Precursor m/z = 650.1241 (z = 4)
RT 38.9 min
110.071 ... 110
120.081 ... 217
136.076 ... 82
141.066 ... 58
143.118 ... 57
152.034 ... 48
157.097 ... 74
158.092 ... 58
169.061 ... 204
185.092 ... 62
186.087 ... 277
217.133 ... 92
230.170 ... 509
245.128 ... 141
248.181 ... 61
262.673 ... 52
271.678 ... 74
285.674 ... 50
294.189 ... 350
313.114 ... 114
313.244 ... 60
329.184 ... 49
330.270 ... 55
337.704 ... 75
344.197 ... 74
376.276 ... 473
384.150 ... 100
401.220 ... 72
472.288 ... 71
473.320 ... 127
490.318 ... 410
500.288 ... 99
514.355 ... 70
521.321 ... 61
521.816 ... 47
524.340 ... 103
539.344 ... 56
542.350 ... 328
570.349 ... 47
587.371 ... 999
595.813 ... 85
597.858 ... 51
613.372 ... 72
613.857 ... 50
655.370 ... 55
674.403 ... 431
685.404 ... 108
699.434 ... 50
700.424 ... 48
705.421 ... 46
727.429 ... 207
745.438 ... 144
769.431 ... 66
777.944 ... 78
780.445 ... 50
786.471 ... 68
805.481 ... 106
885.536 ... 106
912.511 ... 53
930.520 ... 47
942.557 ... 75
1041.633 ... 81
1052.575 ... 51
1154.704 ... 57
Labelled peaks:
* 120.081 = immonium F
* 157.097 = int(VG)
* 158.092 = a2
* 169.061 = b2-NH3
* 185.092 = int(PS)
* 186.087 = b2
* 217.133 = int(PF-CO)
* 230.170 = intact tag
* 245.128 = int(PF)
* 285.674 = y3-NH3 2+
* 294.189 = y3 2+
* 329.184 = int(LSAG)
* 337.704 = y4 2+
* 344.197 = int(PFV)
* 376.276 = y1
* 401.220 = int(PFVG)
* 490.318 = y2
* 500.288 = int(PFVGV)
* 524.340 = int(PSK[TMT6plex]-H2O)
* 542.350 = int(PSK[TMT6plex])
* 570.349 = y3-NH3
* 587.371 = y3
* 613.372 = int(PFVGVL)
* 613.857 = b10 2+
* 674.403 = y4
* 699.434 = a5
* 727.429 = b5
* 745.438 = y5
* 769.431 = b14-NH3 2+
* 777.944 = b14 2+
* 786.471 = int(PSK[TMT6plex]PF)
* 885.536 = int(PSK[TMT6plex]PFV)
* 912.511 = y7-H2O
* 930.520 = y7
Potential peptides:
* GQPSK[TMT6plex]PFVGVLSAGINAASPNK[TMT6plex] 90%
Mods: a TMT 6/10/11-plex tag on K5 and a TMT 6/10/11-plex tag on K22 | Theoretical neutral mass: 2596.4743 Da | Error: -2.7 ppm | Explained intensity: 74% | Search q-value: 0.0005 | Observed mass: 2596.467 Da | Stretches of unproven order: G1-Q2, P3-K5, P6-V10, L11-G14, N16-A17

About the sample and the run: Material from Homo sapiens was analysed. The sample: material: vitreous humor. Proteolysis was carried out with trypsin. The measurements used Orbitrap Exploris 480 as the mass spectrometer and HCD for fragmentation.